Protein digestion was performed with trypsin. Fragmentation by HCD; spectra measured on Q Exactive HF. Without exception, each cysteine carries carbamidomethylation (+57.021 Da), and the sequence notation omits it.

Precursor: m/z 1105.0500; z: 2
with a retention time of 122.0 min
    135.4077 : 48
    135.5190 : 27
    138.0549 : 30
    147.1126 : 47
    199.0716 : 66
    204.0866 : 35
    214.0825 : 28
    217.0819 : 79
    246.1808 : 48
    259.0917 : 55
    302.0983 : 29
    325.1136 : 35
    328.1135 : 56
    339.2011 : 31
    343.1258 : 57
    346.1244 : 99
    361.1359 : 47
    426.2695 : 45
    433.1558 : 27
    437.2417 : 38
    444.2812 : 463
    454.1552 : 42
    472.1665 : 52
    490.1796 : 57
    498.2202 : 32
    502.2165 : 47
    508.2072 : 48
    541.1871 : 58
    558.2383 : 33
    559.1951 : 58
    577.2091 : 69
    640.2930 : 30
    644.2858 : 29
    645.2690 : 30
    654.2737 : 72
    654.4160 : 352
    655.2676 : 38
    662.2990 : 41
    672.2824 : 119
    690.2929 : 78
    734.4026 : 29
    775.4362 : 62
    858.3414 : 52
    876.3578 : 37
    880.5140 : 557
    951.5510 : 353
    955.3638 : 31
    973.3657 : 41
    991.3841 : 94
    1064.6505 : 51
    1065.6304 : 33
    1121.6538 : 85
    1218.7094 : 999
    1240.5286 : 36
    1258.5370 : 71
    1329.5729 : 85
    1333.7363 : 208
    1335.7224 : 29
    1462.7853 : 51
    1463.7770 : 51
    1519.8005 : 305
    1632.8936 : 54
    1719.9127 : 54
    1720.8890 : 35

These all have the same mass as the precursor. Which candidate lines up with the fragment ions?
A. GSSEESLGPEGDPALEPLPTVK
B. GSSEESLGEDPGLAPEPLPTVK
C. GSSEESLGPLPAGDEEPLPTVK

Pick B, GSSEESLGEDPGLAPEPLPTVK. How many b and y ions does each candidate match? 13 for A, 21 for B and 12 for C.

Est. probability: 99%
Interpreted peaks: 1218.7094 y12, 880.5140 y8, 444.2812 y4, 951.5510 y9, 654.4160 y6, 1519.8005 y15, 1333.7363 y13, 672.2824 b7-H2O, 346.1244 int SEE, 991.3841 b10, 1121.6538 y11, 1329.5729 b14, 217.0819 int SE, 690.2929 b7, 1258.5370 b13, 577.2091 b6, 199.0716 int SE-H2O, 559.1951 b6-H2O, 343.1258 b4-H2O, 490.1796 b5, 328.1135 int SEE-H2O, 259.0917 int EE, 1632.8936 y16, 1719.9127 y17, 858.3414 b9-H2O, 472.1665 b5-H2O, 1462.7853 y14, 1463.7770 y14 isotope, 246.1808 y2, 361.1359 b4, 147.1126 y1, 426.2695 y4-H2O, 662.2990 a7, 973.3657 b10-H2O, 437.2417 int PEPL, 876.3578 b9, 1240.5286 b13-H2O, 339.2011 int PGLA, 302.0983 int GED, 214.0825 b3-H2O, 433.1558 int SSEE